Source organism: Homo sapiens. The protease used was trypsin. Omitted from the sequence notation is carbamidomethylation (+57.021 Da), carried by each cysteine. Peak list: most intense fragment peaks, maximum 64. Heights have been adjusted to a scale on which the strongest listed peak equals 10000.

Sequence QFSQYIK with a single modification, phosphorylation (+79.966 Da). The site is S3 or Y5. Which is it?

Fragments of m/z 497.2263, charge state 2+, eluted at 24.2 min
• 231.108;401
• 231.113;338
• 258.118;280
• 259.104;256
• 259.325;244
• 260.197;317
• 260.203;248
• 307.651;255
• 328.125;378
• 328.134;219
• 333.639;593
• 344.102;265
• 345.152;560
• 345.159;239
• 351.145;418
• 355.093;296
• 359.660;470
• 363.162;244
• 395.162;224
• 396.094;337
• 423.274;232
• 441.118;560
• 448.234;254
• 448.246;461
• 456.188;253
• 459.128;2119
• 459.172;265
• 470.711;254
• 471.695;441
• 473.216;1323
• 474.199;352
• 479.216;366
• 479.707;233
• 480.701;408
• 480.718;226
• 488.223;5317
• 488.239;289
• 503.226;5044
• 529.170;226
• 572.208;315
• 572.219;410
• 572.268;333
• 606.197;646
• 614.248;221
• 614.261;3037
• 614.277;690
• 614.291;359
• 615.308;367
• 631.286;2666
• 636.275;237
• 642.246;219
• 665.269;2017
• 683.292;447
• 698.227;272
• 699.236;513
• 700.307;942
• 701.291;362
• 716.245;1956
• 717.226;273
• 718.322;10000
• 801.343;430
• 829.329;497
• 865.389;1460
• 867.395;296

Judged by b3+ at 363.162, y3+ at 503.226 and y4+ at 631.286, the fit is to Y5 and not to S3. QFSQY(+79.97)IK, modified at Y5.

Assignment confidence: 0.99
Assigned peaks:
| m/z | ion |
|---|---|
| 259.104 | b2-NH3+ |
| 260.197 | y2+ |
| 345.152 | b3-H2O+ |
| 351.145 | y5-NH3++ |
| 359.660 | y5++ |
| 363.162 | b3+ |
| 441.118 | internal-SQY(+79.97)-H2O |
| 448.234 | p-H3PO4++ |
| 459.128 | internal-SQY(+79.97) |
| 473.216 | b4-H2O+ |
| 474.199 | b4-NH3+ |
| 488.223 | p-H2O++ |
| 503.226 | y3+ |
| 572.208 | internal-SQY(+79.97)I |
| 606.197 | internal-FSQY(+79.97) |
| 614.261 | y4-NH3+ |
| 631.286 | y4+ |
| 700.307 | y5-H2O+ |
| 701.291 | y5-NH3+ |
| 716.245 | b5-H2O+ |
| 717.226 | b5-NH3+ |
| 718.322 | y5+ |
| 829.329 | b6-H2O+ |
| 865.389 | y6+ |